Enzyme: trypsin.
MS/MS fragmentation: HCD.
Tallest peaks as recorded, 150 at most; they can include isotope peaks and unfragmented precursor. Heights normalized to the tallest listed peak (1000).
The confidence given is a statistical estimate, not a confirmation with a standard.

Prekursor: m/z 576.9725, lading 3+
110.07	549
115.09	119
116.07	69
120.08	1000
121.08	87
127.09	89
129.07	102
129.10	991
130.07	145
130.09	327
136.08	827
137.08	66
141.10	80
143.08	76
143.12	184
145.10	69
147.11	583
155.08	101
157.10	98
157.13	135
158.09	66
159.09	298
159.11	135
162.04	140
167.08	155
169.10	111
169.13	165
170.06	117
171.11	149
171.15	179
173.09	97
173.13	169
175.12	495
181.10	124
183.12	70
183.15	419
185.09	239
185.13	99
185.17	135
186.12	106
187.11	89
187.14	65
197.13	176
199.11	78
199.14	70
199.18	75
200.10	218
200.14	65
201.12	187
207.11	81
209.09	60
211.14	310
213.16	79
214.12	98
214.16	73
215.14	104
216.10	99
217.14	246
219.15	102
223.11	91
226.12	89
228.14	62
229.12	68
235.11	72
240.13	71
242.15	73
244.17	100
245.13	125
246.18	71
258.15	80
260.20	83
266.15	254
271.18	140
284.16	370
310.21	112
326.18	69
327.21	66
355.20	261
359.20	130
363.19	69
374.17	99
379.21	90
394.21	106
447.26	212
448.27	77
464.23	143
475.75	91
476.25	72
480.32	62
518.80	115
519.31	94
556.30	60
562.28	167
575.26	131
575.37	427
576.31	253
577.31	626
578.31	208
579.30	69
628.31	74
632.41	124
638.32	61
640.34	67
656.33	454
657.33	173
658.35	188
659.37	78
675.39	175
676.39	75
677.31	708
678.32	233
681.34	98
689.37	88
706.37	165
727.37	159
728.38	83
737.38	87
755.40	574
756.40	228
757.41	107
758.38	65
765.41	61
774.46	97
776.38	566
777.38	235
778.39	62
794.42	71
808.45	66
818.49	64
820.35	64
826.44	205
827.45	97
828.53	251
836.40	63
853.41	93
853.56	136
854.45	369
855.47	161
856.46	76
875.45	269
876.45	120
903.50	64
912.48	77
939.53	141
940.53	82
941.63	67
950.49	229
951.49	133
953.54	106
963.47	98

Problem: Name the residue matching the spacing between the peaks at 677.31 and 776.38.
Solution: Between the peaks lies a gap of 99.07, matching valine (V), for which the residue mass is 99.07.

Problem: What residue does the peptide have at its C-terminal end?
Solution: Lysine [K].

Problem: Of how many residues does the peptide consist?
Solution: Residue count: 17.

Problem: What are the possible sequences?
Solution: KDSPLDVVVVN[Deamidated]DSGGVK (0.99)

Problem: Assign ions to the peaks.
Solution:
129.10: y1-H2O
677.31: y7
147.11: y1
755.40: b7
776.38: y8
656.33: b6
130.09: y1-NH3
875.45: y9
777.38: y8 isotope
678.32: y7 isotope
756.40: b7 isotope
447.26: y5
657.33: b6 isotope
562.28: y6
876.45: y9 isotope
757.41: b7 2nd isotope
953.54: b9
214.12: GGV internal
226.12: b2-H2O
737.38: b7-H2O
246.18: y2
758.38: y8-H2O
778.39: y8 2nd isotope
638.32: b6-H2O

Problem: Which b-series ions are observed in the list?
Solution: b6, b7 and b9.

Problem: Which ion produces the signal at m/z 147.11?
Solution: Identity of m/z 147.11: y1 - the last residue (K), charge 1+.